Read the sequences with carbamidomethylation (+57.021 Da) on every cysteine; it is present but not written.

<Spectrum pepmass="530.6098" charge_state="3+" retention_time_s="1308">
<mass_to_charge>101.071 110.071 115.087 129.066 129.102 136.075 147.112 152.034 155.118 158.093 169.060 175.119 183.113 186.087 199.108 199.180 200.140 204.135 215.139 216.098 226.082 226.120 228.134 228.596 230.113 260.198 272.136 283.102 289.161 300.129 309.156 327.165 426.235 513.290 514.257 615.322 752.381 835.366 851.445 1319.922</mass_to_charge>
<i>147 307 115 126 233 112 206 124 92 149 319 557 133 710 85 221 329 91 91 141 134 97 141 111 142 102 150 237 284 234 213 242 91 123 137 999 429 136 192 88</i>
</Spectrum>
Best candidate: GQNIPTQVHPQGSAR
Reliability: high
PTMs: none | Calculated mass: 1588.8070 Da | Bond coverage: 6 of 14
Fragment matches: 101.071 (Q immonium), 110.071 (H immonium), 158.093 (a2), 169.060 (b2-NH3), 175.119 (y1), 186.087 (b2), 199.108 (PT internal), 200.140 (NI-CO internal), 216.098 (GSA internal), 226.120 (PQ internal), 228.134 (NI internal), 230.113 (TQ internal), 272.136 (a3), 283.102 (b3-NH3), 300.129 (b3), 309.156 (PTQ-H2O internal), 327.165 (PTQ internal), 426.235 (y8^2), 615.322 (y6), 752.381 (y7), 851.445 (y8)

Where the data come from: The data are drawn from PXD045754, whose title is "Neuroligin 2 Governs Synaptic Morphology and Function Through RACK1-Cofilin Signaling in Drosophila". Sampled organism(s): Drosophila melanogaster. Sample details: extract: affinity pull-down. Proteins were proteolysed with trypsin. Acquisition: HCD on Q Exactive.